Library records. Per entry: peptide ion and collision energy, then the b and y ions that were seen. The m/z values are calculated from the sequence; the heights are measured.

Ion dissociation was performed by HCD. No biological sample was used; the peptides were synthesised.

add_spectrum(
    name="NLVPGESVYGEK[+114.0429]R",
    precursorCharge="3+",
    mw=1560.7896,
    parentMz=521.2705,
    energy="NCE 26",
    msms=[(228.134,0.19,"b2+"),(327.203,0.17,"b3+"),(383.696,0.04,"y5++"),(417.257,0.03,"y2+"),(546.299,0.01,"y3+"),(569.778,0.01,"y9++"),(603.321,0.11,"y4+"),(618.304,1.00,"y10++"),(667.839,0.35,"y11++"),(697.352,0.01,"b7+"),(766.384,0.16,"y5+"),(865.453,0.02,"y6+"),(952.485,0.04,"y7+"),(1138.549,0.02,"y9+")]
)

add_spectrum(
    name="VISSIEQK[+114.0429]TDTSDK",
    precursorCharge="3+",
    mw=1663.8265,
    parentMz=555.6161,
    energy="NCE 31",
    msms=[(147.113,0.10,"y1+"),(213.160,0.36,"b2+"),(262.140,0.08,"y2+"),(300.192,0.03,"b3+"),(349.172,0.13,"y3+"),(387.224,0.01,"b4+"),(450.219,0.23,"y4+"),(454.720,0.05,"y7++"),(518.749,0.08,"y8++"),(565.246,0.20,"y5+"),(583.270,0.19,"y9++"),(639.812,0.26,"y10++"),(666.294,0.55,"y6+"),(683.328,0.16,"y11++"),(726.844,1.00,"y12++"),(783.386,0.16,"y13++"),(908.432,0.33,"y7+"),(1036.491,0.24,"y8+"),(1165.533,0.35,"y9+"),(1278.617,0.04,"y10+")]
)

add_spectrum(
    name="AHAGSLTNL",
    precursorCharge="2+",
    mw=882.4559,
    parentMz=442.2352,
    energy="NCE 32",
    msms=[(132.102,1.00,"y1+"),(209.103,0.42,"b2+"),(246.145,0.17,"y2+"),(280.140,0.22,"b3+"),(319.666,0.05,"b7++"),(337.162,0.11,"b4+"),(424.194,0.31,"b5+"),(537.278,0.42,"b6+"),(638.326,0.23,"b7+"),(752.369,0.14,"b8+")]
)

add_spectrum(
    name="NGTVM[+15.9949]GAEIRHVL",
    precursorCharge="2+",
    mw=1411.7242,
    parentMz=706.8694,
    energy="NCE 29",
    msms=[(132.102,0.17,"y1+"),(172.072,0.14,"b2+"),(231.170,0.11,"y2+"),(273.119,0.43,"b3+"),(368.229,0.17,"y3+"),(372.188,0.11,"b4+"),(519.223,0.09,"b5+"),(521.279,0.31,"y9++"),(523.258,0.06,"b10++"),(524.330,0.31,"y4+"),(570.813,0.40,"y10++"),(591.788,0.86,"b11++"),(621.337,0.20,"y11++"),(637.414,0.34,"y5+"),(641.322,0.77,"b12++"),(647.282,0.06,"b7+"),(649.848,0.34,"y12++"),(766.457,0.34,"y6+"),(837.494,0.23,"y7+"),(894.516,1.00,"y8+"),(1041.551,0.94,"y9+"),(1045.510,0.14,"b10+"),(1140.619,0.31,"y10+"),(1182.568,0.14,"b11+")]
)

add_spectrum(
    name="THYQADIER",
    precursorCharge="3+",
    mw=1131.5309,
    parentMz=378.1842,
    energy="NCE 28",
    msms=[(175.119,0.43,"y1+"),(209.126,0.09,"y3++"),(239.114,0.65,"b2+"),(265.622,0.08,"b4++"),(301.140,0.05,"b5++"),(304.162,0.88,"y2+"),(402.177,0.45,"b3+"),(417.246,1.00,"y3+"),(530.236,0.48,"b4+"),(532.273,0.80,"y4+"),(601.273,0.13,"b5+"),(603.310,0.20,"y5+"),(716.300,0.15,"b6+")]
)

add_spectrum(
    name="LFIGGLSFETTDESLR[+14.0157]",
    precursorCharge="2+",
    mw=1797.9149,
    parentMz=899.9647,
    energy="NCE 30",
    msms=[(189.135,0.06,"y1+"),(261.160,0.60,"b2+"),(374.244,0.04,"b3+"),(389.251,0.06,"y3+"),(431.265,0.02,"b4+"),(488.287,0.16,"b5+"),(518.293,0.16,"y4+"),(601.371,0.05,"b6+"),(633.320,0.07,"y5+"),(656.325,0.02,"y11++"),(688.403,0.02,"b7+"),(734.368,0.14,"y6+"),(769.888,0.08,"y14++"),(835.416,0.34,"y7+"),(964.458,0.41,"y8+"),(1111.527,0.53,"y9+"),(1198.559,1.00,"y10+"),(1311.643,0.17,"y11+"),(1368.664,0.24,"y12+"),(1425.686,0.72,"y13+"),(1538.770,0.18,"y14+")]
)

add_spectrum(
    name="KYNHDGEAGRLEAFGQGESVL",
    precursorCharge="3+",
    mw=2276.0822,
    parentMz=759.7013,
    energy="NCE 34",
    msms=[(132.102,0.51,"y1+"),(136.074,0.10,"immonium Y"),(231.170,0.49,"y2+"),(292.166,0.07,"b2+"),(406.208,0.15,"b3+"),(422.683,0.07,"b7++"),(458.201,0.05,"b8++"),(543.267,0.25,"b4+"),(564.763,0.12,"b10++"),(621.305,0.06,"b11++"),(658.294,0.43,"b5+"),(685.826,0.60,"b12++"),(721.345,1.00,"b13++"),(781.894,0.11,"y15++"),(794.879,1.00,"b14++"),(823.390,1.00,"b15++"),(844.358,0.10,"b7+"),(887.419,0.95,"b16++"),(915.396,0.05,"b8+"),(915.930,0.69,"b17++"),(980.451,0.62,"b18++"),(993.469,0.06,"y19++"),(1023.967,0.44,"b19++"),(1073.501,0.06,"b20++"),(1370.645,0.05,"b12+")]
)

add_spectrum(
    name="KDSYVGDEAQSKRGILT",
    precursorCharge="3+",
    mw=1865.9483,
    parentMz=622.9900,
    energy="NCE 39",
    msms=[(120.066,0.41,"y1+"),(233.150,0.26,"y2+"),(244.129,0.63,"b2+"),(331.161,0.15,"b3+"),(387.745,0.04,"y7++"),(451.775,0.04,"y8++"),(487.293,0.13,"y9++"),(494.225,0.37,"b4+"),(551.814,0.13,"y10++"),(559.356,0.28,"y5+"),(593.293,0.26,"b5+"),(609.328,0.07,"y11++"),(637.839,0.24,"y12++"),(650.314,0.13,"b6+"),(687.451,0.22,"y6+"),(761.368,0.07,"b14++"),(765.341,0.48,"b7+"),(774.483,1.00,"y7+"),(812.420,0.07,"y15++"),(817.910,0.07,"b15++"),(869.934,0.07,"y16++"),(894.384,0.28,"b8+"),(902.542,0.57,"y8+"),(965.421,0.07,"b9+"),(973.579,0.46,"y9+"),(1102.621,0.33,"y10+"),(1217.648,0.15,"y11+"),(1274.670,0.91,"y12+"),(1373.738,0.24,"y13+")]
)

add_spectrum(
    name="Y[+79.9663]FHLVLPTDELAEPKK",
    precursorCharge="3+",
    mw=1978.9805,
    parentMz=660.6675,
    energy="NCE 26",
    msms=[(147.113,0.08,"y1+"),(343.216,0.07,"y6++"),(372.261,0.28,"y3+"),(407.737,0.04,"y7++"),(427.204,0.01,"b6++"),(465.251,0.07,"y8++"),(475.730,0.06,"b7++"),(501.303,0.11,"y4+"),(526.254,0.06,"b8++"),(528.164,0.04,"b3+"),(564.301,0.62,"y10++"),(572.340,0.46,"y5+"),(583.768,0.05,"b9++"),(620.843,0.07,"y11++"),(641.248,0.08,"b4+"),(648.289,0.15,"b10++"),(670.377,0.02,"y12++"),(685.424,0.26,"y6+"),(704.831,0.07,"b11++"),(726.919,0.02,"y13++"),(740.317,0.48,"b5+"),(795.448,0.05,"y14++"),(814.467,0.13,"y7+"),(853.401,1.00,"b6+"),(929.494,0.26,"y8+"),(1030.542,0.13,"y9+"),(1051.501,0.05,"b8+"),(1127.594,0.14,"y10+"),(1166.528,0.10,"b9+"),(1295.571,0.18,"b10+")]
)

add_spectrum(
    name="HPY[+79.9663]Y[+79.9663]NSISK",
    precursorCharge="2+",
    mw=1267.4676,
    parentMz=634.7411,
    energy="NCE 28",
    msms=[(147.113,0.11,"y1+"),(234.145,0.25,"y2+"),(235.119,0.12,"b2+"),(347.229,0.03,"y3+"),(434.261,0.02,"y4+"),(461.630,0.02,"b6++"),(566.212,1.00,"y8++"),(791.333,0.01,"y6+"),(835.221,0.02,"b5+"),(922.253,0.05,"b6+"),(1034.363,0.08,"y7+"),(1035.337,0.08,"b7+"),(1122.369,0.03,"b8+"),(1131.416,0.26,"y8+")]
)